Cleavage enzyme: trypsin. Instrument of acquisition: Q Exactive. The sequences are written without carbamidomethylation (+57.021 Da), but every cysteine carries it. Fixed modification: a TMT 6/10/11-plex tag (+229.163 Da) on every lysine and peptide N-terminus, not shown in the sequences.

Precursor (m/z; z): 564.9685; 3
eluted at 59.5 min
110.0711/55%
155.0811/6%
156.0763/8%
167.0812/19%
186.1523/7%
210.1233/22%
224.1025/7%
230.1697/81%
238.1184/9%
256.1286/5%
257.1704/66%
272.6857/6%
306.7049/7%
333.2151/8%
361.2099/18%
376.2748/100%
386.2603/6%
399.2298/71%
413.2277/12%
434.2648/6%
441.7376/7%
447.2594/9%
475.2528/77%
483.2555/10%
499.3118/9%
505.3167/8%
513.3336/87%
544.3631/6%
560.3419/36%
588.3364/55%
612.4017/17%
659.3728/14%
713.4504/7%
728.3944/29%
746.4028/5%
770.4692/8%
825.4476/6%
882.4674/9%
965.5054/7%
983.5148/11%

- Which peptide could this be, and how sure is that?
  MNIAS[Phospho]PGTVHK
Estimated confidence: almost certain, 99%

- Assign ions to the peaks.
  - 376.2748: y1
- 513.3336: y2
- 257.1704: y2^2
- 612.4017: y3
- 306.7049: y3^2
- 713.4504: y4
- 770.4692: y5
- 434.2648: y6^2
- 361.2099: b1
- 475.2528: b2
- 588.3364: b3
- 659.3728: b4
- 728.3944: b5-H3PO4
- 825.4476: b6-H3PO4
- 882.4674: b7-H3PO4
- 983.5148: b8-H3PO4
- 333.2151: a1
- 447.2594: a2
- 560.3419: a3
- 155.0811: int. PG
- 238.1184: int. PGT-H2O
- 256.1286: int. PGT
- 110.0711: H immonium
- 230.1697: tag ion

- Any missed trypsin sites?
  No, none.

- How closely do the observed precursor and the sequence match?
  Since the calculated m/z is 564.9685, the error works out to +0.1 ppm.